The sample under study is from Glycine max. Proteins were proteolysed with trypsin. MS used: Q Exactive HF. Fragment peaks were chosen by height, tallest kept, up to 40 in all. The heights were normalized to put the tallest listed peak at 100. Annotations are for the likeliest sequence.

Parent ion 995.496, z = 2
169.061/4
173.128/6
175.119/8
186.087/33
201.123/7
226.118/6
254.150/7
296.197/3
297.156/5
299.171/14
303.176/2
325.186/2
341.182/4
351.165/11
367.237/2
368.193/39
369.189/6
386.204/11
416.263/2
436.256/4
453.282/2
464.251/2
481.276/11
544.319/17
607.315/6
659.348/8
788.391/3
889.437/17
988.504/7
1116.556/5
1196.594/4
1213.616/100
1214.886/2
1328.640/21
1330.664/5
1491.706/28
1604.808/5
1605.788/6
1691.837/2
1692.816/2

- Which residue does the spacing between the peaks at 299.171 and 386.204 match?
  Peak-to-peak difference 87.033; matches serine (S), residue mass 87.032.

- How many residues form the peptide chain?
  Peptide length = 17 residues.

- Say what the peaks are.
  175.12  y1
303.18  y2
416.26  y3
544.32  y4
659.35  y5
788.39  y6
889.44  y7
988.50  y8
1116.56  y9
1213.62  y10
607.32  y10^2+
1328.64  y11
1491.71  y12
1604.81  y13
1691.84  y14
186.09  b2
299.17  b3
386.20  b4
1196.59  y10-NH3
169.06  b2-NH3
368.19  b4-H2O
481.28  b5-H2O
173.13  internal LS-CO
201.12  internal LS
226.12  internal PQ
325.19  internal PQV

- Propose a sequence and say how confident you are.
  ANLSIYDPQVTEDQIQR, very high

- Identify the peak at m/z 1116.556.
  The ion y9 gives the peak at m/z 1116.556; it corresponds to the last 9 residues (QVTEDQIQR), charge 1+.

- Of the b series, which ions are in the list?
  b2, b3 and b4.

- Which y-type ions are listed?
  y1, y2, y3, y4, y5, y6, y7, y8, y9, y10, y11, y12, y13 and y14.

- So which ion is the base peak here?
  m/z 1213.616 is due to y10, that is, the last 10 residues (PQVTEDQIQR), charge 1+.